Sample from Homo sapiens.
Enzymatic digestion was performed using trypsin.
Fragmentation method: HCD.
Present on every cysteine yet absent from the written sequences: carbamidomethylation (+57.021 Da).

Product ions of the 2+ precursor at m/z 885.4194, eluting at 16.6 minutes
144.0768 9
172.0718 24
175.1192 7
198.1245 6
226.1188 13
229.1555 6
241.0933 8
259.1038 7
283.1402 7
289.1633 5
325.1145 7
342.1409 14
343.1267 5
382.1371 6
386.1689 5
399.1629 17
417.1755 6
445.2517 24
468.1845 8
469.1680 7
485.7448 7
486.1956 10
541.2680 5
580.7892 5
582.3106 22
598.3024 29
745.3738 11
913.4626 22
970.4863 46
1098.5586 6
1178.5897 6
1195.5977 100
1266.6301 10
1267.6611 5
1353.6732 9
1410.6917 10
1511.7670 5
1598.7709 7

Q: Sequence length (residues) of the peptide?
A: The peptide has 17 residues.

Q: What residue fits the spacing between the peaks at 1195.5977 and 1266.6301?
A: The spacing comes out at 71.0324. That corresponds to alanine (A), residue mass 71.0371.

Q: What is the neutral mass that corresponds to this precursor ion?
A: 1768.824 Da, calculated as (m/z − 1.00728) × 2.

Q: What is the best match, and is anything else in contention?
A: [Carbamyl]-QSTGSAPQGPAYHGVNR (confidence 99%)

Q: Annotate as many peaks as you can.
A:
y1: 175.12
y2: 289.16
y4: 445.25
y5: 582.31
y6: 745.37
y8: 913.46
y9: 970.49
y9^2: 485.74
y11: 1195.60
y11^2: 598.30
y12: 1266.63
y13: 1353.67
y14: 1410.69
y16: 1598.77
b1: 172.07
b2: 259.10
b4: 417.18
y10-NH3^2: 541.27
b2-H2O: 241.09
b3-H2O: 342.14
b3-NH3: 343.13
b4-H2O: 399.16
b5-H2O: 486.20
a1: 144.08
internal PQ-CO: 198.12
internal PQ: 226.12
internal PQG: 283.14

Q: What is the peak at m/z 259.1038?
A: The ion observed at m/z 259.1038 is b2. It represents the first 2 residues (QS), charge 1+.